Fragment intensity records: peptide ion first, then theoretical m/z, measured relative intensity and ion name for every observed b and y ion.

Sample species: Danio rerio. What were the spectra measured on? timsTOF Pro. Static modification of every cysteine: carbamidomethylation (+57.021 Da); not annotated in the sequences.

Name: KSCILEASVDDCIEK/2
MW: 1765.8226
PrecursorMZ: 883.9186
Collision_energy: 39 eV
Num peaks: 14
276.155 100 y2
376.165 95 b3
389.239 41 y3
489.249 10 b4
549.270 45 y4
602.333 51 b5
664.297 52 y5
731.376 13 b6
779.324 47 y6
802.413 24 b7
878.392 28 y7
965.424 33 y8
988.513 20 b9
1036.462 11 y9

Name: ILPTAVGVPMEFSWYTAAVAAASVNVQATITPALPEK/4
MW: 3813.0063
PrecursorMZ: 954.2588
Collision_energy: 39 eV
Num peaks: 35
227.175 6 b2
276.155 27 y2
324.228 19 b3
373.208 98 y3
378.219 34 y7^2
425.276 31 b4
485.284 11 y9^2
486.292 26 y4
496.313 29 b5
520.803 49 y10^2
557.329 19 y5
584.832 57 y11^2
595.381 35 b6
652.403 50 b7
654.382 34 y6
691.388 28 y13^2
740.922 19 y14^2
751.471 100 b8
755.430 47 y7
784.438 23 y15^2
819.957 16 y16^2
855.475 20 y17^2
868.514 18 y8
890.994 19 y18^2
940.528 21 y19^2
969.562 28 y9
976.047 23 y20^2
979.565 16 b10
1040.599 31 y10
1062.089 18 y22^2
1108.607 5 b11
1168.657 7 y11
1255.676 20 b12
1267.726 6 y12
1381.769 5 y13

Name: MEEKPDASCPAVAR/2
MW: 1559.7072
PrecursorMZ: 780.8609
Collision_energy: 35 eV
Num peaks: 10
261.090 52 b2
390.133 100 b3
513.314 27 y5
518.228 81 b4
673.345 44 y6
760.377 24 y7
831.414 35 y8
946.441 11 y9
1043.494 36 y10
1048.407 58 b9

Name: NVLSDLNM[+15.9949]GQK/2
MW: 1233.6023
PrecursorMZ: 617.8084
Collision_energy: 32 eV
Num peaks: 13
214.119 53 b2
275.171 55 y2
327.203 28 b3
332.193 25 y3
414.235 37 b4
479.228 32 y4
529.262 23 b5
593.271 17 y5
642.346 47 b6
706.355 41 y6
821.382 100 y7
908.414 85 y8
1021.498 64 y9

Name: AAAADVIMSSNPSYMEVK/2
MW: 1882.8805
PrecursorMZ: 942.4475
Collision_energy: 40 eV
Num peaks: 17
214.119 27 b3
285.156 25 b4
375.224 26 y3
400.183 34 b5
499.251 100 b6
506.264 30 y4
612.335 19 b7
669.328 27 y5
743.376 21 b8
830.408 14 b9
853.412 6 y7
967.455 18 y8
1054.487 6 y9
1141.519 13 y10
1272.560 20 y11
1385.644 22 y12
1509.671 14 b15

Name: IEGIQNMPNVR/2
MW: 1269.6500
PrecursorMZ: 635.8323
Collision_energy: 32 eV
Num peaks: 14
243.134 22 b2
274.187 17 y2
300.155 43 b3
388.230 8 y3
413.239 22 b4
485.283 100 y4
541.298 12 b5
616.324 44 y5
655.341 11 b6
730.366 55 y6
786.381 4 b7
858.425 29 y7
1028.531 9 y9
1157.573 11 y10

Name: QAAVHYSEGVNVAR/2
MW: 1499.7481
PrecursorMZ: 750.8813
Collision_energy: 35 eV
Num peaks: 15
271.140 36 b3
345.224 31 y3
370.208 26 b4
459.267 16 y4
507.267 21 b5
615.357 100 y6
670.331 18 b6
744.400 18 y7
757.363 14 b7
831.432 44 y8
886.405 8 b8
994.495 42 y9
1131.554 17 y10
1230.623 15 y11
1301.660 6 y12

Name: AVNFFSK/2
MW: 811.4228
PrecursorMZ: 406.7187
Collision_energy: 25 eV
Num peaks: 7
234.145 18 y2
285.156 14 b3
381.213 61 y3
432.224 11 b4
528.282 25 y4
642.325 100 y5
741.393 12 y6

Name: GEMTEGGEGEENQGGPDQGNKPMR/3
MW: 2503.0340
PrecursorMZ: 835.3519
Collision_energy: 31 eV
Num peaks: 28
318.112 20 b3
403.212 22 y3
415.719 49 y7^2
419.159 23 b4
521.759 40 y9^2
531.307 38 y4
548.202 59 b5
550.269 21 y10^2
578.780 31 y11^2
605.224 18 b6
662.245 25 b7
699.831 37 y13^2
702.372 32 y6
764.352 27 y14^2
791.288 15 b8
828.873 32 y15^2
830.430 7 y7
857.384 46 y16^2
921.905 45 y17^2
950.416 34 y18^2
977.352 16 b10
978.927 100 y19^2
1043.448 36 y20^2
1093.972 46 y21^2
1099.948 22 b22^2
1156.553 8 y11
1159.492 17 y22^2
1165.468 32 b23^2

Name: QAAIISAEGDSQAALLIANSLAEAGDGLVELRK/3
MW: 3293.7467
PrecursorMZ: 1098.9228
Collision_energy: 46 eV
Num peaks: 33
200.103 43 b2
271.140 78 b3
384.224 100 b4
416.298 6 y3
497.308 36 b5
545.341 20 y4
584.340 6 b6
593.825 39 y11^2
644.409 20 y5
655.377 30 b7
729.402 54 y14^2
757.493 17 y6
784.420 16 b8
786.423 14 y15^2
814.515 33 y7
821.942 25 y16^2
841.441 15 b9
878.484 18 y17^2
956.468 21 b10
986.563 29 y9
991.568 15 y19^2
1027.086 22 y20^2
1043.500 12 b11
1057.600 6 y10
1062.605 39 y21^2
1170.150 23 y23^2
1186.643 31 y11
1256.174 26 y25^2
1320.696 6 y26^2
1356.214 20 y27^2
1399.730 20 y28^2
1456.272 24 y29^2
1457.796 9 y14

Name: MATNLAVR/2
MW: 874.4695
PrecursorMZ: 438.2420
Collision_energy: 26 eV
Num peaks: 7
274.187 16 y2
304.133 18 b3
345.224 46 y3
458.309 57 y4
572.352 22 y5
673.399 100 y6
744.436 58 y7

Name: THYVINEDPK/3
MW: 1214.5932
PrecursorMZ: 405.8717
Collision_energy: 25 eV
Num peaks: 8
239.114 100 b2
244.166 36 y2
359.193 13 y3
402.177 51 b3
488.235 7 y4
489.251 22 y8^2
501.246 33 b4
602.278 26 y5

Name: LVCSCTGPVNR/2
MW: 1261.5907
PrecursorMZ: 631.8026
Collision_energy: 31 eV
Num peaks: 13
289.162 34 y2
373.190 9 b3
388.230 38 y3
460.222 17 b4
485.283 34 y4
542.305 67 y5
620.253 7 b5
643.352 100 y6
778.322 18 b7
803.383 56 y7
890.415 70 y8
1050.446 50 y9
1149.514 25 y10